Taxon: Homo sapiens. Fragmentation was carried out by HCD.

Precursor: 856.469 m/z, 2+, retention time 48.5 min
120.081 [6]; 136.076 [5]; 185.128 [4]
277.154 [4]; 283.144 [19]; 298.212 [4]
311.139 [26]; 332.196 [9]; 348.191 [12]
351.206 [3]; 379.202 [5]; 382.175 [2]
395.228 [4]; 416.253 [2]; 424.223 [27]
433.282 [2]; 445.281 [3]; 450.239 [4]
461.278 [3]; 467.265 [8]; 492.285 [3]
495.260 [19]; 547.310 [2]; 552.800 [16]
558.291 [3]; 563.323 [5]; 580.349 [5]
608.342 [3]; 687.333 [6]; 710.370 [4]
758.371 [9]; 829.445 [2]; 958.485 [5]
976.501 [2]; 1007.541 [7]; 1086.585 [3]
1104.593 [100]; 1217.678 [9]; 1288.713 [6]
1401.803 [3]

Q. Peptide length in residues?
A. A total of 15 residues.

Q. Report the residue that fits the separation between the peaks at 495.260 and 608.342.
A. The residue mass of leucine or isoleucine (L/I) is 113.084, which matches the gap of 113.082.

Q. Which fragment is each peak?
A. imm. F (120.081), imm. Y (136.076), int LA (185.128), int YL (277.154), a2 (283.144), int LAL (298.212), b2 (311.139), int YLA (348.191), int PPTV (395.228), b3 (424.223), int YLAL (461.278), a4 (467.265), b4 (495.260), y5 (547.310), y10 2+ (552.800), int PPTVY (558.291), a5 (580.349), b5 (608.342), int PPTVYE (687.333), y6 (710.370), y9 (1007.541), y10-H2O (1086.585), y10 (1104.593), y11 (1217.678), y12 (1288.713), y13 (1401.803)

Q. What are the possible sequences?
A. FYLALPPTVYEAVTK (confidence 99%)